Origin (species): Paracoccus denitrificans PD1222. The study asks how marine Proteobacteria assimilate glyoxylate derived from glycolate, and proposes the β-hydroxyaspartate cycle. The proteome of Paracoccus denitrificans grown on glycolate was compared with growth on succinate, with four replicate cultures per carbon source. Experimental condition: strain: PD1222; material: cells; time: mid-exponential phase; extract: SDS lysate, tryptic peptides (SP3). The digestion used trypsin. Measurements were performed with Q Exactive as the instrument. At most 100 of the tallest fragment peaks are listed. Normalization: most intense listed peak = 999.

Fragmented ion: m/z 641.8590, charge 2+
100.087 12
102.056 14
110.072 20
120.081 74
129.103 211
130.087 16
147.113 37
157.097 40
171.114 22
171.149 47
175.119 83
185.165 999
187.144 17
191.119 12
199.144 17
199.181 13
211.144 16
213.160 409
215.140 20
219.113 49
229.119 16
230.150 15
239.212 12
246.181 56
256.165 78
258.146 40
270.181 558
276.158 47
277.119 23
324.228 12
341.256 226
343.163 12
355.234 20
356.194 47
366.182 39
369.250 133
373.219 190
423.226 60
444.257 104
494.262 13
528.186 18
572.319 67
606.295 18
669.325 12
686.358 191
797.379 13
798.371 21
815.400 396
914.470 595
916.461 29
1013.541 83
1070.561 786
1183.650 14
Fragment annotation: y(1) = 175.119, y(3) = 373.219, y(4) = 444.257, y(5) = 572.319, y(6) = 686.358, y(7) = 815.400, y(8) = 914.470, y(9) = 1013.541, y(10) = 1070.561, y(11) = 1183.650, b(2) = 213.160, b(3) = 270.181, b(4) = 369.250, y(3)-NH3 = 356.194, y(7)-NH3 = 798.371, a(2) = 185.165, a(4) = 341.256, internal GV-CO = 129.103, internal GV = 157.097, internal IG = 171.114, internal VV-CO = 171.149, internal VV = 199.144, internal VE = 229.119, internal GVV = 256.165, internal VEN = 343.163, imm(E) = 102.056
Putative peptide: VIGVVENQAPTR
Chance of being right: 0.99
Elemental formula: C55H95N17O18 | Calculated monoisotopic mass: 1281.7041 Da | Cleavages seen: 10 of 11 | Protein match: Adenine deaminase (ade, A1B5X6) | Position in protein: 417-428 | Order not fixed by the main ion series: P10-T11